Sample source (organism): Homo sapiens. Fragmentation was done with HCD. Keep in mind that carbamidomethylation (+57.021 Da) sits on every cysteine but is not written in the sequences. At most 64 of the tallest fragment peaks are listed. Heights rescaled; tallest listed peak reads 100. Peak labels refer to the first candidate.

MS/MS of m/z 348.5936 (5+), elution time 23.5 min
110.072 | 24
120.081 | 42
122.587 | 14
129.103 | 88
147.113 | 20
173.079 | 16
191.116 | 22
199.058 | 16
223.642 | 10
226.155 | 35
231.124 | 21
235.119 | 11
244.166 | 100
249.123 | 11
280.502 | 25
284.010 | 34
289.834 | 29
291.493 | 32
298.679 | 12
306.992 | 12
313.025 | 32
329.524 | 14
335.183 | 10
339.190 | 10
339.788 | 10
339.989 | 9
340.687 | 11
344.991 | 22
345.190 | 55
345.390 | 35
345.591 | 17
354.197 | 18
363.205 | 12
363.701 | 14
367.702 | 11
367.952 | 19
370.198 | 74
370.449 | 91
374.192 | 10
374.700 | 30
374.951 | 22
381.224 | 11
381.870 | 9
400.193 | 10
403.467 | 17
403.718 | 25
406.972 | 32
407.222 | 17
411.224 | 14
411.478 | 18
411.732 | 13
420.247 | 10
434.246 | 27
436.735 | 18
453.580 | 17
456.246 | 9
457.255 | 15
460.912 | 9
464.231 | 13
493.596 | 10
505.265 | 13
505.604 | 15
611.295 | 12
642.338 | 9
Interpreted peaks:
  110.072 H immonium
  120.081 F immonium
  122.587 y2^2
  129.103 y1-18
  147.113 y1
  191.116 y3^2
  226.155 b2
  244.166 y2
  289.834 b7^3
  291.493 y7^3
  298.679 y5^2
  344.991 prec-18^5
  345.190 prec-17^5
  345.390 prec-17^5 M+1
  345.591 prec-17^5 M+2
  354.197 y6-18^2
  363.205 y6^2
  381.224 y3
  381.870 b9^3
  434.246 b7^2
  436.735 y7^2
  453.580 b11^3
  505.265 y8^2
Peptide: PKTFKQHFESKHPK
Conf.: high, 99%
Elemental formula: C81H123N23O20; Theoretical neutral mass: 1737.9315 Da; Matched intensity: 47%; Backbone bonds with an ion: 8 of 13; Protein's organism: Homo sapiens; Precursor neutral mass: 1737.932 Da